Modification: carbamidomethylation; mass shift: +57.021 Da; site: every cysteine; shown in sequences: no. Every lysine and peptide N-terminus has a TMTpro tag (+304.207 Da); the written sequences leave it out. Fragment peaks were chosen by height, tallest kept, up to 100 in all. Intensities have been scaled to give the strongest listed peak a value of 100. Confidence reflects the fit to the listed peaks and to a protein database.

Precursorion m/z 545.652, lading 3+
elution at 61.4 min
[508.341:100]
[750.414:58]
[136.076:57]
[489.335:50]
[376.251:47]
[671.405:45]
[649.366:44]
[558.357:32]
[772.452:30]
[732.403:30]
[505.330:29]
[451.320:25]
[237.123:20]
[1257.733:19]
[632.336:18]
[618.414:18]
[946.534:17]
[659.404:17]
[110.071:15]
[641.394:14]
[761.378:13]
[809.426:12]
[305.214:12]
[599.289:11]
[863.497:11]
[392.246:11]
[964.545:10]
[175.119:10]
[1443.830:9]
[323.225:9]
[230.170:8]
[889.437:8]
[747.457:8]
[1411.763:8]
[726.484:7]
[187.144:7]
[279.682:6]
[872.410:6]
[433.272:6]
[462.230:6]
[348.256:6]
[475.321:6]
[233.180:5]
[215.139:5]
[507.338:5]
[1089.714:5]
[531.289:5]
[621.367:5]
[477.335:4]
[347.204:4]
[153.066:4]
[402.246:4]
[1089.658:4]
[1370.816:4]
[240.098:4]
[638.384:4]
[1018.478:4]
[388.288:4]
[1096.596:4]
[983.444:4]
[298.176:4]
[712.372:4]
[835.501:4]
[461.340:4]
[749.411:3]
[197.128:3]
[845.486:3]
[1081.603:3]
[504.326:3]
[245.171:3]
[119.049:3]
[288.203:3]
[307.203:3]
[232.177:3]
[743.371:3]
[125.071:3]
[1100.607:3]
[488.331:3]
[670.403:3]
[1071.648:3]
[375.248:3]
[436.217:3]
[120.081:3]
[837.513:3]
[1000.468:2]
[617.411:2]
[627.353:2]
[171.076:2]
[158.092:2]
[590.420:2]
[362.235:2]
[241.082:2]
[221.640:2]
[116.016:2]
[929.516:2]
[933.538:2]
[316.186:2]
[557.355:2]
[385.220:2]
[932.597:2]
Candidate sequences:
* AICTLTYGK [confident, 99%]
Mods: only the fixed ones; Formula: C61[13C]14H125N13[15N]4O20S; Matched intensity: 54%; Bonds covered: 8 of 8; Taxon: Rattus norvegicus; Residues whose order the peaks leave open: none
Annotation: [(451.320, "y1"), (508.341, "y2"), (671.405, "y3"), (772.452, "y4"), (376.251, "b1"), (489.335, "b2"), (649.366, "b3"), (750.414, "b4"), (863.497, "b5"), (964.545, "b6"), (732.403, "b4-18"), (845.486, "b5-18"), (946.534, "b6-18"), (348.256, "a1"), (461.340, "a2"), (621.367, "a3"), (835.501, "a5"), (187.144, "int TL-28"), (197.128, "int TL-18"), (215.139, "int TL"), (298.176, "int TLT-18"), (316.186, "int TLT"), (136.076, "immonium Y"), (305.214, "tag ion")]

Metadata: Material from Rattus norvegicus was analysed. The sample: material: hippocampus; time: aged (70 weeks old at start); tmt mix: ethanol gavage and water gavage rats; fraction: 16. The sample was digested using trypsin. Spectrometer: Q Exactive HF.